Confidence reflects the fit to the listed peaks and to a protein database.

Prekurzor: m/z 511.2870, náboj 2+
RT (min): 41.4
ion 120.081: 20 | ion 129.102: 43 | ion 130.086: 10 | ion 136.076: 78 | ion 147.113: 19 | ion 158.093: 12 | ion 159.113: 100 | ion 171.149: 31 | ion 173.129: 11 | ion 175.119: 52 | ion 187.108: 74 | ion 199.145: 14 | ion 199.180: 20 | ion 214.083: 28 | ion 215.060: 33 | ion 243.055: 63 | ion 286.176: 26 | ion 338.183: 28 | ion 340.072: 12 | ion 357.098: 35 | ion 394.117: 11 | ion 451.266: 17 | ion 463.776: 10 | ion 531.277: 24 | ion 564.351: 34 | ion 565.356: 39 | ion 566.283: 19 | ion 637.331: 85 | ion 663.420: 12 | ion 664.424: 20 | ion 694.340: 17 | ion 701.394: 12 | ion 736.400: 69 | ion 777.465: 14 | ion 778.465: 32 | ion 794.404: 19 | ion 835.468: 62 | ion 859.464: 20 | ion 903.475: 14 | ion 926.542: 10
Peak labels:
175.12 → y1 +R
338.18 → y2 +Y
637.33 → y5 +AVE
736.40 → y6 +V
835.47 → y7 +V
187.11 → b2 +SV
286.18 → b3 +V
158.09 → y1-NH3
159.11 → a2
171.15 → int. VV-CO
199.15 → int. VV
136.08 → immonium Y
Top hit: SVVVAVEYR
Chance of being right: 99%
Could also be: n/a
PTMs: none | Molecular formula: C46H76N12O14 | Bonds covered: 5 of 8 | Neutral mass: 1020.559 Da | Stretches of unproven order: S1-V2, A5-E7

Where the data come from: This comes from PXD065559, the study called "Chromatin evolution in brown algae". Nuclei isolation and acid extraction of histones, TCA precipitation, short run on 14% SDS-PAGE, in-gel trypsin digestion; nanoLC-MS/MS on C18 with Orbitrap Astral (DDA, HCD) or Orbitrap Exploris 480. Sample conditions: organism: Undaria pinnatifida; medium: Provasoli enriched seawater; extract: acid-extracted histones, in-gel trypsin digest; method: Orbitrap Astral, data-dependent acquisition. The peptides come from proteins digested with trypsin. The fragments were produced by HCD.